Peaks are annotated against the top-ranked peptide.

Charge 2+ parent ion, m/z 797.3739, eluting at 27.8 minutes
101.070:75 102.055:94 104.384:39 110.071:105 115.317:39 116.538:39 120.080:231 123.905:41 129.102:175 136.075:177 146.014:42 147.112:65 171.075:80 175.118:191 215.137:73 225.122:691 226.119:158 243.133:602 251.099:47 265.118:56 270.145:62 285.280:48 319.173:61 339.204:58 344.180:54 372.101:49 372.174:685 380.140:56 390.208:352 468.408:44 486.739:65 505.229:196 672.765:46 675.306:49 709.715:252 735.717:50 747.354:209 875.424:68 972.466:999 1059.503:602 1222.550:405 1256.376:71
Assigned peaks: Imm-Q 101.070; a1 102.055; Imm-Y 136.075; y1 175.118; a2 215.137; b2-H2O 225.122; int PQ 226.119; b2 243.133; int YS 251.099; y3 319.173; int PQL 339.204; a3 344.180; b3 372.174; int EYS 380.140; y4 390.208; y9 2+ 486.739; y5 505.229; y7 747.354; y8 875.424; y9 972.466; y10 1059.503; y11 1222.550
Leading candidate: [Acetyl]-SIEYSPQLEDAGSR - 99%
Calculated monoisotopic mass: 1592.7318 Da
Mass error: +0.9 ppm
Share of listed intensity explained: 79%
Backbone bonds with an ion: 10 of 13
From protein: Basement membrane-specific heparan sulfate proteoglycan core protein (HSPG2, P98160)
Protein's organism: Homo sapiens
Neutral mass: 1592.733 Da
Order taken from the database: S1-I2, L8-E9, G12-S13

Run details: organism=Homo sapiens. Sample details: run type: fraction series; material: post-mortem brain tissue; clinical group: dementia; fraction: ERLIC fraction 15. The proteins were cleaved with trypsin. Fragmented using HCD.